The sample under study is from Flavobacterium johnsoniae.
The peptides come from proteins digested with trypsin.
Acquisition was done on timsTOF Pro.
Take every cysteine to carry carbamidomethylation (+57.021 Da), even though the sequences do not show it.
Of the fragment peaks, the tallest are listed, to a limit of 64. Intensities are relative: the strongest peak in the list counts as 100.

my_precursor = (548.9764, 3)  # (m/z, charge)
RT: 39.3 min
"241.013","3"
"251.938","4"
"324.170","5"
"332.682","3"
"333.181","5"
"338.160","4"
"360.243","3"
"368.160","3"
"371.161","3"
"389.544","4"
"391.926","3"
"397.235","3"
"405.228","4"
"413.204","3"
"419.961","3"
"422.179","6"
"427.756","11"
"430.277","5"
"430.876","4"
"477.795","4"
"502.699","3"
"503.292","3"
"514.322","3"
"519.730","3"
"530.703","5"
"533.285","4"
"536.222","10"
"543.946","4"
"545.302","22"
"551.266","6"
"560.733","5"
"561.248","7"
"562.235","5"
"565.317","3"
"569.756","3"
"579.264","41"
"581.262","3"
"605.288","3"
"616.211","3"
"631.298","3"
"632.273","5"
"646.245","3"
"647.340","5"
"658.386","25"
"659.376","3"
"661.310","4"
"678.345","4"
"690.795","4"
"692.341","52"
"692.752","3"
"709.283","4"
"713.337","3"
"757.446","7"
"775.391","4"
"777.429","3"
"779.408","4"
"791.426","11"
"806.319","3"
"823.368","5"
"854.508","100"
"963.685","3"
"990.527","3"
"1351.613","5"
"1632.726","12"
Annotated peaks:
b(6)-NH3^2+: 338.160
y(8)^2+: 427.756
y(4): 430.277
y(5): 545.302
a(5): 551.266
b(5)-H2O: 561.248
b(5)-NH3: 562.235
b(5): 579.264
y(6): 658.386
b(6): 692.341
y(7): 757.446
b(7): 791.426
y(8): 854.508
Match: AHQQNIVPVIDAALR
Assignment confidence: high, 99%
Alternatives: n/a
PTMs: none
Elemental formula: C72H121N23O21
Calculated mass: 1643.9107 Da
Mass error: -2.0 ppm
Matched intensity: 60%
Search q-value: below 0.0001
Organism: Flavobacterium johnsoniae
Residues the ladder does not order: A1-N5, A12-R15